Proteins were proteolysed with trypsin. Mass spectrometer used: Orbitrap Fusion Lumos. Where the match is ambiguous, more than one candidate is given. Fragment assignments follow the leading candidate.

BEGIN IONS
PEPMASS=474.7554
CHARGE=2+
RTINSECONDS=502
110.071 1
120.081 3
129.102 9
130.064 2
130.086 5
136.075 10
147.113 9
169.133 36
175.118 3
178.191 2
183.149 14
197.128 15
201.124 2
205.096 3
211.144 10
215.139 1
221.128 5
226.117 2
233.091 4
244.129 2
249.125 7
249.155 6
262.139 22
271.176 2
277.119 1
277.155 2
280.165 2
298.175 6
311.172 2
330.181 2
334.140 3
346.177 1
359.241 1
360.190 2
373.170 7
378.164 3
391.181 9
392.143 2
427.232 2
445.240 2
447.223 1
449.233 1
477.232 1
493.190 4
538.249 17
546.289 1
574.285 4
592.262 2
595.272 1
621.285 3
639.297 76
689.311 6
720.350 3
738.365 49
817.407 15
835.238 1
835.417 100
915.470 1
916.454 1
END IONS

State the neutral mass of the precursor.
The m/z less the proton mass (1.00728), all multiplied by 2, is 947.496 Da.

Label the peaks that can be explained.
F immonium (120.081), y1-H2O (129.102), y1-NH3 (130.086), y1 (147.113), int. PV-CO (169.133), a2 (183.149), int. PV (197.128), int. VT (201.124), b2 (211.144), int. TF-CO (221.128), y2-H2O (244.129), int. TF (249.125), y2 (262.139), int. FE (277.119), int. PVT-H2O (280.165), int. PVT (298.175), y3-H2O (373.170), int. TFE (378.164), y3 (391.181), int. FED (392.143), int. PVTF (445.240), int. VTFE (477.232), int. TFED (493.190), y4 (538.249), int. PVTFE (574.285), y5-H2O (621.285), y5 (639.297), int. PVTFED (689.311), y6-H2O (720.350), y6 (738.365), y7-H2O (817.407), y7 (835.417)

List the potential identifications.
LPVTFEDK
Est. probability: 0.99
Runners-up: n/a

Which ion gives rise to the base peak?
m/z 835.417 is assigned as y7, that is, the last 7 residues (PVTFEDK), charge 1+.

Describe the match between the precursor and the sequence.
Error in ppm: -0.2 (calculated m/z 474.7555).